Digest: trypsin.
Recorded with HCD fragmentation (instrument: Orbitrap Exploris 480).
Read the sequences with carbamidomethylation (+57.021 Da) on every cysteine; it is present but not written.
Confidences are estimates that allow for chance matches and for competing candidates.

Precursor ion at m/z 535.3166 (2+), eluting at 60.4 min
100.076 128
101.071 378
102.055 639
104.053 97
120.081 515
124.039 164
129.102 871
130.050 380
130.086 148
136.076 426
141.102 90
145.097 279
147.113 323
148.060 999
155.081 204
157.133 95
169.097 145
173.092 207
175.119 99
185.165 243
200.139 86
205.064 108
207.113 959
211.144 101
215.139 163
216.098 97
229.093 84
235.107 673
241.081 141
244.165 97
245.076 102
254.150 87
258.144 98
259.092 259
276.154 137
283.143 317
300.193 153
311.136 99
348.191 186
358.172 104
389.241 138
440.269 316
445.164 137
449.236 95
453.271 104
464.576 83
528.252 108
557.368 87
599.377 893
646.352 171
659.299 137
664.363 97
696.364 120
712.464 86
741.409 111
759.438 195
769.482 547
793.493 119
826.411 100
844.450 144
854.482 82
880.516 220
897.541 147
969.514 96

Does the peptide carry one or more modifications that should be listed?
No, none.

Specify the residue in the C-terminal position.
Residue: lysine (K).

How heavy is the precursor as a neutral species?
The value is 1068.619 Da, the product of (m/z − 1.00728) and 2.

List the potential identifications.
1. ATQGIPLIEK, 99%

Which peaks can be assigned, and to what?
101.071 = imm Q | 102.055 = imm E | 129.102 = y1-H2O | 130.086 = y1-NH3 | 145.097 = a2 | 147.113 = y1 | 155.081 = b2-H2O | 173.092 = b2 | 258.144 = y2-H2O | 276.154 = y2 | 283.143 = b3-H2O | 300.193 = y5^2 | 358.172 = b4 | 389.241 = y3 | 440.269 = y8-H2O^2 | 453.271 = int. PLIE | 599.377 = y5 | 664.363 = b7-NH3 | 712.464 = y6 | 769.482 = y7 | 880.516 = y8-NH3 | 897.541 = y8

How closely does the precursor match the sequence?
The error is +0.7 ppm, given a calculated m/z of 535.3162.